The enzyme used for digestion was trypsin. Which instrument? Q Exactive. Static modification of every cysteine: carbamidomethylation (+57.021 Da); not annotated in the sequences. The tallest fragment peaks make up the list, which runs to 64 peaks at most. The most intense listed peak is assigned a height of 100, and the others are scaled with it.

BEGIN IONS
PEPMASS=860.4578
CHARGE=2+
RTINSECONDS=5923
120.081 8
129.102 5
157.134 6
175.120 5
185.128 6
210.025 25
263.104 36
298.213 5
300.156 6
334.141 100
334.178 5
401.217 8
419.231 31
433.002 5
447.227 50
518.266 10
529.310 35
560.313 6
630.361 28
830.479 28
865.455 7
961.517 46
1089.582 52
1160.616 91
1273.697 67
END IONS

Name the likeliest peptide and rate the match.
FDAIIAQMSITPERK
Probability correct: 99%
Close rivals: n/a

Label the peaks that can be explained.
F immonium 120.081 | y(1)-H2O 129.102 | AI-CO internal 157.134 | AI internal 185.128 | b(2) 263.104 | AII internal 298.213 | DAI internal 300.156 | b(3) 334.141 | a(4) 419.231 | b(4) 447.227 | y(4) 529.310 | b(5) 560.313 | y(5) 630.361 | y(7) 830.479 | y(8) 961.517 | y(9) 1089.582 | y(10) 1160.616 | y(11) 1273.697

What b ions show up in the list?
b2, b3, b4 and b5.

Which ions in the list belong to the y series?
y4, y5, y7, y8, y9, y10 and y11.

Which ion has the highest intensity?
Ion b(3) is the peak at m/z 334.141: the first 3 residues (FDA), charge 1+.